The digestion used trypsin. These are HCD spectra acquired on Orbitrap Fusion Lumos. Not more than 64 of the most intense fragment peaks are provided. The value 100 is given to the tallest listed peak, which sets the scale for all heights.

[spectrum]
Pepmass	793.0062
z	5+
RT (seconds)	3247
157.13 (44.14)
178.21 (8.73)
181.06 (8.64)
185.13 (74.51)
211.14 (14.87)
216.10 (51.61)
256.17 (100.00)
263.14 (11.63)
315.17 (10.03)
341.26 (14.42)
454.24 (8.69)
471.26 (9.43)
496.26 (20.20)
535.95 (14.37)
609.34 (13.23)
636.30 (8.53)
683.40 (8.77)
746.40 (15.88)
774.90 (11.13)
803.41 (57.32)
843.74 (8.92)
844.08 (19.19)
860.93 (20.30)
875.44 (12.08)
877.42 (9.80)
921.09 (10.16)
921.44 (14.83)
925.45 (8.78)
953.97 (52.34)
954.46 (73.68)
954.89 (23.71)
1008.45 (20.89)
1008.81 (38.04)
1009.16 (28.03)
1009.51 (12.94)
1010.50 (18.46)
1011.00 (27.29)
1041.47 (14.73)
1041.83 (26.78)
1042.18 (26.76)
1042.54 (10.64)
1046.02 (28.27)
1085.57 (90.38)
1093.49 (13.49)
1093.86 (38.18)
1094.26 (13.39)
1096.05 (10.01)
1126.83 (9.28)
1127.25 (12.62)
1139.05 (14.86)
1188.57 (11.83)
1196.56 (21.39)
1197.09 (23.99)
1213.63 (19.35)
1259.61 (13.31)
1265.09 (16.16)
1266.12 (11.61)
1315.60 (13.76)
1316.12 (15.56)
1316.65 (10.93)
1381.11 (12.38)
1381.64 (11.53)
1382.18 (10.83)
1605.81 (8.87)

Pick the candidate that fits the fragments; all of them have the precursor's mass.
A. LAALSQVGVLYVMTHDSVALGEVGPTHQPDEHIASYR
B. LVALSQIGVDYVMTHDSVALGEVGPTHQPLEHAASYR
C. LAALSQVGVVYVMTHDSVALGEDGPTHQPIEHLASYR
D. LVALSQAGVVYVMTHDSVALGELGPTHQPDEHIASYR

C

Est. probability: 99%
Labelled peaks:
- 157.13: a2
- 185.13: b2
- 211.14: PI internal
- 216.10: SQ internal
- 256.17: b3
- 263.14: VY internal
- 496.26: y4
- 535.95: y14^3
- 609.34: y5
- 636.30: y17^3
- 683.40: b7
- 746.40: y6
- 774.90: y13^2
- 803.41: y14^2
- 843.74: y23^3
- 844.08: y23^3 iso1
- 860.93: y15^2
- 875.44: y7
- 877.42: y24^3
- 921.09: y25^3
- 925.45: y16^2
- 953.97: y17^2
- 1010.50: y18^2
- 1011.00: y18^2 iso1
- 1046.02: y19^2
- 1085.57: y9
- 1139.05: y21^2
- 1196.56: y22^2
- 1213.63: y10
- 1259.61: y35^3
- 1265.09: y23^2
- 1605.81: y14